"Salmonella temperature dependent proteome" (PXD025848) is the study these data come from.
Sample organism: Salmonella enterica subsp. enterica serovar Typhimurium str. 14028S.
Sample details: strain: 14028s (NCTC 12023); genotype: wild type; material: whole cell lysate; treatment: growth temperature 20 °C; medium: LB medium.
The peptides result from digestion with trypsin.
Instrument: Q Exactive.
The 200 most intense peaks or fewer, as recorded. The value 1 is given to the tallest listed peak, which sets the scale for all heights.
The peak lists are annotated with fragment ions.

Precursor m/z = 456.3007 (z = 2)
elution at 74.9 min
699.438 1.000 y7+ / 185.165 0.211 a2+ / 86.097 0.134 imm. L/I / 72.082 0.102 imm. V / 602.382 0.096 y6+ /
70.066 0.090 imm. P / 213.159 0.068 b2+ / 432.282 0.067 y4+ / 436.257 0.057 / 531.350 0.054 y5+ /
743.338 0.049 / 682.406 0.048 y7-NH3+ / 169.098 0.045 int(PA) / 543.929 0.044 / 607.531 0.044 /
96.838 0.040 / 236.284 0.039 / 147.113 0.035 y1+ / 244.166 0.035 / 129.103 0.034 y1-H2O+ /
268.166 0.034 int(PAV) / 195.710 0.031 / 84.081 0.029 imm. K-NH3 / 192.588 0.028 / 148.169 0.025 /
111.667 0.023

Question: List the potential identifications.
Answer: VLPAVVSVK
Estimated probability: 99%

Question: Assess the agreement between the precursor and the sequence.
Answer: m/z (calc) = 456.2999; error = +1.9 ppm.

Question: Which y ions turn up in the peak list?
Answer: y1, y4, y5, y6 and y7.